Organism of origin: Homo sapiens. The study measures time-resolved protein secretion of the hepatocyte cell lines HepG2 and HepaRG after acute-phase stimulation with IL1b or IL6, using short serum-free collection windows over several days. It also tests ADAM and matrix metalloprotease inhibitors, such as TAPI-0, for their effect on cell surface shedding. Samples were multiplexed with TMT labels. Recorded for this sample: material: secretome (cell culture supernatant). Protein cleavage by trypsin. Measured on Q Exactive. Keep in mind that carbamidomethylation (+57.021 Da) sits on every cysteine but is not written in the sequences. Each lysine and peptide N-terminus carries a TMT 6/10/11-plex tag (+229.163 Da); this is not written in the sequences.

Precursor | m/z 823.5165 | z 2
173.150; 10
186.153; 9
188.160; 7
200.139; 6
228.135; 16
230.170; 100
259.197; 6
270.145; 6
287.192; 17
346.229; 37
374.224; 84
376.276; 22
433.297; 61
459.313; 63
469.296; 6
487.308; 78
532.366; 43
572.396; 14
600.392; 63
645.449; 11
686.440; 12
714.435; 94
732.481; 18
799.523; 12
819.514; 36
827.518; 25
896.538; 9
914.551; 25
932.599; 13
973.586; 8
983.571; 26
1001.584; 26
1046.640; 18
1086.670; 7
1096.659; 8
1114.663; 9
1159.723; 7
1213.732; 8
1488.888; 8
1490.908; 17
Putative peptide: GSIINISSIVGK
ID confidence: 99%
Mods: only the fixed ones
Elemental formula: C68[13C]8H134N16[15N]2O21
Precursor error: +0.3 ppm
Explained intensity: 95%
Bonds covered: 11 of 11
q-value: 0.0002
Protein: (3R)-3-hydroxyacyl-CoA dehydrogenase (HSD17B8, Q92506)
Protein's organism: Homo sapiens
Measured neutral mass: 1645.018 Da
Residues the ladder does not order: none
Assigned peaks:
mz,ion
200.139,int(IN-CO)
228.135,int(IN)
230.170,whole tag
259.197,a1
287.192,b1
346.229,a2
374.224,b2
376.276,y1
433.297,y2
459.313,a3
469.296,b3-H2O
487.308,b3
532.366,y3
572.396,a4
600.392,b4
645.449,y4
686.440,a5
714.435,b5
732.481,y5
799.523,a6
819.514,y6
827.518,b6
896.538,b7-H2O
914.551,b7
932.599,y7
973.586,a8
983.571,b8-H2O
1001.584,b8
1046.640,y8
1086.670,a9
1096.659,b9-H2O
1114.663,b9
1159.723,y9
1213.732,b10